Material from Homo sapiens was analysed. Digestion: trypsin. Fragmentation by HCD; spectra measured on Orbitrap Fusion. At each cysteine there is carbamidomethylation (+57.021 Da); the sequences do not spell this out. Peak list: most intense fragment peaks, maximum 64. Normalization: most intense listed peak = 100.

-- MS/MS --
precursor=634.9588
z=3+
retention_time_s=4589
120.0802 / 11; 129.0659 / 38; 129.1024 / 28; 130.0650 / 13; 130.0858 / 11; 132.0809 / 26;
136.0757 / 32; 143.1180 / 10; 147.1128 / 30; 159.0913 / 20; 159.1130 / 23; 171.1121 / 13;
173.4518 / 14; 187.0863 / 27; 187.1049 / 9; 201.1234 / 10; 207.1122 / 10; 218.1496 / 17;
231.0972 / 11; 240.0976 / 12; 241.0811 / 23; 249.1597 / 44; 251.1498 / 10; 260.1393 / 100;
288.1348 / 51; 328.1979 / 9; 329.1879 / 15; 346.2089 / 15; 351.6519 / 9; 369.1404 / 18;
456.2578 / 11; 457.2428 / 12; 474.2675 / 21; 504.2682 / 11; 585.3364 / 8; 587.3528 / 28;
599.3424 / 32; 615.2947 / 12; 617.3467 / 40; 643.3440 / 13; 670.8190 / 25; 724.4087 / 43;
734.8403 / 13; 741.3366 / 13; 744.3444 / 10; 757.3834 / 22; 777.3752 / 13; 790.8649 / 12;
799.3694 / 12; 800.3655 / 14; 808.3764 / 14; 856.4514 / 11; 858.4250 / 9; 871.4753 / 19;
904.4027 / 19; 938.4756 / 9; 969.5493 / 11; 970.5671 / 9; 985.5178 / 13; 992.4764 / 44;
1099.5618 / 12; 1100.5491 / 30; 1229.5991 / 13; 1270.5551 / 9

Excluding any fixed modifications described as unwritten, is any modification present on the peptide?
No, none.

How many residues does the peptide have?
Length: 15 residues.

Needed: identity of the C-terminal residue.
Lysine [K].

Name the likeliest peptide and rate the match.
1) TWEEQEDNFHLQQAK | 0.99

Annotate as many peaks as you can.
y1	147.1128
y2	218.1496
y3	346.2089
y4	474.2675
y5	587.3528
y6	724.4087
y7	871.4753
y8	985.5178
y9	1100.5491
y10	1229.5991
y10^2	615.2947
y13^2	808.3764
b2	288.1348
y1-H2O	129.1024
y1-NH3	130.0858
y2-NH3	201.1234
y3-H2O	328.1979
y3-NH3	329.1879
y4-H2O	456.2578
y4-NH3	457.2428
y11-NH3^2	670.8190
y12-H2O^2	734.8403
y13-H2O^2	799.3694
a2	260.1393
internal HL	251.1498
imm(F)	120.0802
imm(W)	159.0913

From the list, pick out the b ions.
b2.

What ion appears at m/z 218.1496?
m/z 218.1496 = y2; the last 2 residues (AK), charge 1+.

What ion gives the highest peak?
Peak at m/z 260.1393, assigned a2: the first 2 residues (TW), charge 1+, minus CO.